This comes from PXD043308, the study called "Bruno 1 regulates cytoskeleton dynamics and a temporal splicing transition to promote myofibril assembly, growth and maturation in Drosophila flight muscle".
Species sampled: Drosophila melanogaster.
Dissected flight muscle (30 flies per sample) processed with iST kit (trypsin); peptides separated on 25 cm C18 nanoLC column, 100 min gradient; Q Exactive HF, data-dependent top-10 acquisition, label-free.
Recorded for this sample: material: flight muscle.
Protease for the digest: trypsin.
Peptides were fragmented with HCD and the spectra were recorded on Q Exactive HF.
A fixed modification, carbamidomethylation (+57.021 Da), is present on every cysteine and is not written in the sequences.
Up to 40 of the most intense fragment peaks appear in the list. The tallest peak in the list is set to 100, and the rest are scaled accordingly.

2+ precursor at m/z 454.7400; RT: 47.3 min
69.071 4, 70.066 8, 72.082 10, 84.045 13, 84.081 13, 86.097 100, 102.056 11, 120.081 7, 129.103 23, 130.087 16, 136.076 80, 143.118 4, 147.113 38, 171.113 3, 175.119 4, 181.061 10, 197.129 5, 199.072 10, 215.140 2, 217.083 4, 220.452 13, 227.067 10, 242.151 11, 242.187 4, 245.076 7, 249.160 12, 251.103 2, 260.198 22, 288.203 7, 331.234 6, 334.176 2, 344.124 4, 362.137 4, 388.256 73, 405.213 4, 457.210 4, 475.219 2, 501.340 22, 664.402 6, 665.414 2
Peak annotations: imm. E-H2O (84.045); imm. K-NH3 (84.081); imm. L/I (86.097); a1 (102.056); y1-H2O (129.103); y1-NH3 (130.087); imm. Y (136.076); IG-CO internal (143.118); y1 (147.113); IG internal (171.113); a2 (217.083); b2-H2O (227.067); IGA internal (242.151); y2-H2O (242.187); b2 (245.076); y2 (260.198); y3 (331.234); YIG internal (334.176); y4 (388.256); YIGA internal (405.213); y5 (501.340); y6 (664.402)
Top hit: EDYIGALK
Chance of being right: 0.99
Mods: none
Elemental formula: C41H65N9O14
Mass error: +0.4 ppm
Intensity explained: 81%
Backbone bonds with an ion: 6 of 7
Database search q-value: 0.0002
Protein's organism: Drosophila melanogaster
Measured neutral mass: 907.465 Da
Residues the ladder does not order: E1-D2